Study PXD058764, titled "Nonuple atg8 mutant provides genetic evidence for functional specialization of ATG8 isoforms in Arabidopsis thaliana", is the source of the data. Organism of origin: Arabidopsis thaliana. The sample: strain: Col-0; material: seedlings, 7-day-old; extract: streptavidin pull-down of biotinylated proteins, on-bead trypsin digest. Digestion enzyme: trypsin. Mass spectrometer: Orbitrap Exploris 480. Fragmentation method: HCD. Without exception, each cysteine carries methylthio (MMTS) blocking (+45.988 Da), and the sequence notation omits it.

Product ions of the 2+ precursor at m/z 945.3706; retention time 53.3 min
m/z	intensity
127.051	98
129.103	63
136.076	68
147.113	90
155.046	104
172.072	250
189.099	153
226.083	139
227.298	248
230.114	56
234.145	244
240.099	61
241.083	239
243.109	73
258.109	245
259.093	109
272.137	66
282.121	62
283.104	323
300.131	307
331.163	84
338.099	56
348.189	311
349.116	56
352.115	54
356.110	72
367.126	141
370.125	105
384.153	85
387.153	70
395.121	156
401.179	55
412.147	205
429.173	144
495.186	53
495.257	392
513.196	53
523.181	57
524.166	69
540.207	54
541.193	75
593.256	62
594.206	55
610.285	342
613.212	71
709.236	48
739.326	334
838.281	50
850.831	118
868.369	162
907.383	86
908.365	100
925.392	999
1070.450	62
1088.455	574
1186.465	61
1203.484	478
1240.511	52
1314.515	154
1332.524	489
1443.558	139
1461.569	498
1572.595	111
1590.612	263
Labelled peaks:
| m/z | ion |
|---|---|
| 129.103 | y1-H2O |
| 136.076 | immonium Y |
| 147.113 | y1 |
| 155.046 | b2-NH3 |
| 172.072 | b2 |
| 230.114 | internal QE-CO |
| 234.145 | y2 |
| 240.099 | internal QE-H2O |
| 241.083 | internal EE-H2O |
| 243.109 | internal NQ |
| 258.109 | internal QE |
| 259.093 | internal EE |
| 272.137 | a3 |
| 282.121 | b3-H2O |
| 283.104 | b3-NH3 |
| 300.131 | b3 |
| 331.163 | y3-NH3 |
| 348.189 | y3 |
| 387.153 | internal QEE |
| 401.179 | a4 |
| 412.147 | b4-NH3 |
| 429.173 | b4 |
| 495.257 | y4 |
| 540.207 | b5-H2O |
| 541.193 | b5-NH3 |
| 593.256 | y5-NH3 |
| 610.285 | y5 |
| 739.326 | y6 |
| 850.831 | y14-H2O²⁺ |
| 868.369 | y7 |
| 907.383 | y8-H2O |
| 908.365 | y8-NH3 |
| 925.392 | y8 |
| 1070.450 | y9-H2O |
| 1088.455 | y9 |
| 1186.465 | y10-NH3 |
| 1203.484 | y10 |
| 1314.515 | y11-H2O |
| 1332.524 | y11 |
| 1443.558 | y12-H2O |
| 1461.569 | y12 |
| 1572.595 | y13-H2O |
| 1590.612 | y13 |
Likeliest peptide: GNQEEEDYGEEDFNSK, 99%
Modified residues: none
Chemical formula: C77H108N20O36
Monoisotopic mass: 1888.7235 Da
Precursor error: +1.7 ppm
Intensity explained: 82%
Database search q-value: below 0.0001
Residues the ladder does not order: G1-N2